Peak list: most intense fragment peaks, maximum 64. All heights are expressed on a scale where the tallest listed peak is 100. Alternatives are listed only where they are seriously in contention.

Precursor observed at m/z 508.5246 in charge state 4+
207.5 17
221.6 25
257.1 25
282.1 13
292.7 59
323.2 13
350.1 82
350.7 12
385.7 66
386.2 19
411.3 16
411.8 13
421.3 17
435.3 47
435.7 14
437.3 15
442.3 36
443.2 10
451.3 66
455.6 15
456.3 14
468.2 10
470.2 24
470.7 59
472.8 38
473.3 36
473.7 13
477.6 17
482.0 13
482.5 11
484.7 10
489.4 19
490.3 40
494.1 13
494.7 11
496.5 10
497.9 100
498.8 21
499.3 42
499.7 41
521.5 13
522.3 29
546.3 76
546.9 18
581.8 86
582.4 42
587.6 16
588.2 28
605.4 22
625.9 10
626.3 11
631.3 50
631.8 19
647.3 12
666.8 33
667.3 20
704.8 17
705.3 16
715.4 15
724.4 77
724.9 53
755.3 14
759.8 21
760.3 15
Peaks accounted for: 451.3 [y1] | 522.3 [y2] | 497.9 [y6²⁺] | 546.3 [y7²⁺] | 581.8 [y8²⁺] | 631.3 [y9²⁺] | 666.8 [y10²⁺] | 724.4 [y11²⁺] | 759.8 [y12²⁺] | 442.3 [b1] | 292.7 [b3²⁺] | 350.1 [b4²⁺] | 385.7 [b5²⁺] | 435.3 [b6²⁺] | 470.7 [b7²⁺] | 704.8 [b11²⁺] | 605.4 [y3-H2O] | 443.2 [b1 isotope]
Match: [TMTpro]-HAADAVAPYADTAK[TMTpro] with a sodium ion in place of a proton (+21.982 Da); the site is not settled 90%
From protein: Cys-tRNA(Pro) deacylase YbaK (KY5_4088c, A0A291QC71)
Protein positions: 20-33
Species: Streptomyces formicae
Precursor neutral mass: 2030.069 Da

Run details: Material from Streptomyces formicae was analysed. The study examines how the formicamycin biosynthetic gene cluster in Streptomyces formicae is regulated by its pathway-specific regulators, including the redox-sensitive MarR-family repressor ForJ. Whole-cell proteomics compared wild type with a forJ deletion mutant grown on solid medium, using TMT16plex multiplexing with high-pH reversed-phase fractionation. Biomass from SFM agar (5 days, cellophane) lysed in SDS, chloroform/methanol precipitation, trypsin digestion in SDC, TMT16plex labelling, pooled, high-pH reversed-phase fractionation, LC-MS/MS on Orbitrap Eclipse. Protein digestion was performed with trypsin. Instrument: Orbitrap Eclipse; fragmentation: CID. The fragment scans are low resolution (about ±0.5 m/z).